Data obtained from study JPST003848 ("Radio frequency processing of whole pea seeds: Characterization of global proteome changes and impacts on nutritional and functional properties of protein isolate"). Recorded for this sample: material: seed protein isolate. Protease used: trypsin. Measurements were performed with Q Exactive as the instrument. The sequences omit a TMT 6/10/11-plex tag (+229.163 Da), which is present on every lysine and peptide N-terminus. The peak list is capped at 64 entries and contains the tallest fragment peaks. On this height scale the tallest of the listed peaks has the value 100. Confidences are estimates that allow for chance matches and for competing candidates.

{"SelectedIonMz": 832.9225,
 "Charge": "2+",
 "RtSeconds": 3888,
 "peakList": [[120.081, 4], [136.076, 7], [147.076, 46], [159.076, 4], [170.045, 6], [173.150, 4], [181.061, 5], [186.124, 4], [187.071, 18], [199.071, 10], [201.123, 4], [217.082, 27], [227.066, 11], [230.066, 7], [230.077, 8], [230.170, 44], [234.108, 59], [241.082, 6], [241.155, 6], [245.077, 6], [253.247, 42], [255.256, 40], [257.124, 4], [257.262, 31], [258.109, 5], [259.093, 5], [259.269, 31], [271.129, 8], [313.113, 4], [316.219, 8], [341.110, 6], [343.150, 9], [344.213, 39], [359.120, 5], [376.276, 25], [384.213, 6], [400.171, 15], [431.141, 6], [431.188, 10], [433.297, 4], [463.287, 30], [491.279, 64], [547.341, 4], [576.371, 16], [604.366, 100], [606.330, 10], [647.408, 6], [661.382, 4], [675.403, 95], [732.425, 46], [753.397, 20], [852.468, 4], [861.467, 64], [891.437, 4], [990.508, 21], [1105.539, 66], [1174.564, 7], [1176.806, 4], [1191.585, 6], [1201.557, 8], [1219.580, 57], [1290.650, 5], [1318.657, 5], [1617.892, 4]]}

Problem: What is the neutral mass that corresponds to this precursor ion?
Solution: Result 1663.830 Da; calc: (m/z − 1.00728) × 2.

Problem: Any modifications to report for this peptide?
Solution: No, nothing to report.

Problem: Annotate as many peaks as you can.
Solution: 604.37 -> b3, 675.40 -> b4, 1105.54 -> b8, 861.47 -> b6, 491.28 -> b2, 234.11 -> y2, 1219.58 -> b9, 147.08 -> y1, 732.43 -> b5, 230.17 -> cleaved tag, 344.21 -> b1, 463.29 -> a2, 217.08 -> y2-NH3, 990.51 -> b7, 187.07 -> GE internal, 576.37 -> a3, 227.07 -> ED-H2O internal, 316.22 -> a1, 230.08 -> DN internal, 1174.56 -> y11, 647.41 -> a4, 341.11 -> EDN-H2O internal, 431.14 -> GEED internal, 1191.59 -> a9, 245.08 -> ED internal, 241.08 -> EE-H2O internal, 1318.66 -> b10, 259.09 -> EE internal, 1290.65 -> a10, 359.12 -> EDN internal, 258.11 -> AGE internal, 120.08 -> imm. F, 159.08 -> GE-CO internal, 201.12 -> IS internal

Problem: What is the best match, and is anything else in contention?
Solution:
1. NFLAGEEDNVISQ (99%)

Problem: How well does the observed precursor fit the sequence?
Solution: From the calculated m/z, 832.9201, an error of +2.9 ppm follows.

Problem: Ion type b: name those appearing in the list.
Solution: b1, b2, b3, b4, b5, b6, b7, b8, b9 and b10.

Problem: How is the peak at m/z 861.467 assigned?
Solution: The ion at m/z 861.467 is b6, corresponding to the first 6 residues (NFLAGE), charge 1+.